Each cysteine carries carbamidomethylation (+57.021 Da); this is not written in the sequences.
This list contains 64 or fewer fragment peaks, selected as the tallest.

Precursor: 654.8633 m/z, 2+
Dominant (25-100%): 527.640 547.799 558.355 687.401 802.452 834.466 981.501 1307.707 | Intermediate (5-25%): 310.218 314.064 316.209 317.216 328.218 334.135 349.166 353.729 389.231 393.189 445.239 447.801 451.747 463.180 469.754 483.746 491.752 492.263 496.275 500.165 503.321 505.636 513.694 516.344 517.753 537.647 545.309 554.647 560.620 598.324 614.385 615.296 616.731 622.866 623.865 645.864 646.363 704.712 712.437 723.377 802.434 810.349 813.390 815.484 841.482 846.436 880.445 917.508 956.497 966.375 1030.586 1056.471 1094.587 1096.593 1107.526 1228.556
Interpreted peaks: y3+ (317.216), b3+ (328.218), y9++ (547.799), y5+ (558.355), y10++ (598.324), prec-CH4SO++ (622.866), prec-H2O++ (645.864), prec-H2O++ isotope (646.363), y6+ (687.401), y7+ (834.466), b7-H2O+ (846.436), y8-CH4SO+ (917.508), y8+ (981.501), y9-CH4SO+ (1030.586), y9+ (1094.587)
Candidates, best first:
1) LTLM(+15.99)FEIQGLK [very strong, 99%]
Mods: oxidation on M4; Chemical formula: C60H101N13O17S; Error: -2.9 ppm; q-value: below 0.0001; Protein match: GRIP and coiled-coil domain containing 2 (GCC2, E1BB16); Location: 450-460

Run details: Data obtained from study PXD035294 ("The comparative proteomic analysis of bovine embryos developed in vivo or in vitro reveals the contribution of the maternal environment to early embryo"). The sample originates from Bos taurus. The study compares the proteome of bovine embryos developed in vivo (recovered from superovulated, inseminated donors) with embryos produced in vitro, to assess the maternal contribution to early development. Pools of 4 grade-1 embryos at five stages (4-6 cell, 8-12 cell, morula, compact morula, blastocyst) were analysed by label-free quantitative nanoLC-MS/MS, with 3-4 pools per origin and stage. Conditions of this sample: material: pool of 4 embryos; time: 8-12 cell stage. Protease for the digest: trypsin. Which instrument? timsTOF.